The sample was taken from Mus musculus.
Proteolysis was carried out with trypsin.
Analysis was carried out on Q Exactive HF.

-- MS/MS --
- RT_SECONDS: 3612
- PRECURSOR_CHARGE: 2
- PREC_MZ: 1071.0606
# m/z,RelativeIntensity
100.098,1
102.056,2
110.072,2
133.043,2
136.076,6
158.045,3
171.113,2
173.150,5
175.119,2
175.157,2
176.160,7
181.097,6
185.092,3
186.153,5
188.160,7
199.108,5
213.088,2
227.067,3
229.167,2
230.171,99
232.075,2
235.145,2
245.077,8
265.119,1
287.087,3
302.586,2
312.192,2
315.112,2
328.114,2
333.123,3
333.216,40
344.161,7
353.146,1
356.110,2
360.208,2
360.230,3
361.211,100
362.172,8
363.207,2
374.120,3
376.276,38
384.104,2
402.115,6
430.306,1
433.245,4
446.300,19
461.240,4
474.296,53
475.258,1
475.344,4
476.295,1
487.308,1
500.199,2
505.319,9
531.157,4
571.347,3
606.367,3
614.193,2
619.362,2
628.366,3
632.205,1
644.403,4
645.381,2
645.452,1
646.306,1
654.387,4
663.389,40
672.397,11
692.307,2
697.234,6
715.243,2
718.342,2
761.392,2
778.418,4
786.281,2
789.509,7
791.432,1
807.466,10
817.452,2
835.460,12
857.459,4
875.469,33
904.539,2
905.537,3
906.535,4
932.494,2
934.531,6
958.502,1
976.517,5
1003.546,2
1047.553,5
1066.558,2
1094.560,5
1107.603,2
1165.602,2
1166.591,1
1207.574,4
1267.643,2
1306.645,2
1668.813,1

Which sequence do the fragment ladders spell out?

Since the precursor at m/z 1071.0606 has charge 2+, its neutral mass is 2140.107 Da.

y ladder as read from the C-terminus, with water plus a proton (19.018) as the base:
y1 376.276: +357.258 = K(+229.16)
y2 505.319: +129.043 = E
y3 606.367: +101.048 = T
y4 663.389: +57.022 = G
y5 778.418: +115.029 = D
y6 875.469: +97.051 = P
y7 976.517: +101.048 = T
y8 1047.553: +71.036 = A
y9 1207.574: +160.021 = C(+57.02)
y10 1306.645: +99.071 = V
Beyond the last y ion, up to the whole peptide (MH+): 834.47 = a gap (residues unknown)

b ions read from the N-terminal end; the starting point is a proton (1.007):
b1 361.211: +360.204 = M with the terminal +229.16
b2 474.296: +113.085 = L/I
b3 571.347: +97.051 = P
b4 672.397: +101.050 = T
b5 835.460: +163.063 = Y
b6 934.531: +99.071 = V
b7 1094.560: +160.029 = C(+57.02)
b8 1165.602: +71.042 = A

Match = [TMT6plex]-MLPTYVC[Carbamidomethyl]ATPDGTEK[TMT6plex], mass (calc.) = 2140.095 Da. The steps do not tell L from I, so the letters chosen there are not shown by the ladders.

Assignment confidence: 99%
Matched peaks:
361.211 → b1
230.171 → tag ion
474.296 → b2
663.389 → y4
333.216 → a1
376.276 → y1
875.469 → y6
446.300 → a2
835.460 → b5
672.397 → b4
807.466 → a5
505.319 → y2
362.172 → internal PTY
344.161 → internal PTY-H2O
934.531 → b6
136.076 → Imm-Y
181.097 → internal PT-H2O
1047.553 → y8
1094.560 → b7
976.517 → y7
199.108 → internal PT
461.240 → internal PTYV
654.387 → b4-H2O
1207.574 → y9
644.403 → a4
778.418 → y5
906.535 → a6
857.459 → y6-H2O
606.367 → y3
333.123 → internal C[Carbamidomethyl]AT
571.347 → b3
185.092 → internal PD-CO
817.452 → b5-H2O
171.113 → internal PT-CO
1165.602 → b8
213.088 → internal PD
232.075 → internal C[Carbamidomethyl]A
645.381 → y4-H2O
133.043 → Imm-C(cam)
102.056 → Imm-E
312.192 → internal LPT
1306.645 → y10
500.199 → internal PDGTE
315.112 → internal C[Carbamidomethyl]AT-H2O
761.392 → y5-NH3
1066.558 → a7
692.307 → internal PTYVC[Carbamidomethyl]A
487.308 → y2-H2O
958.502 → y7-H2O
475.258 → internal LPTY
265.119 → internal TY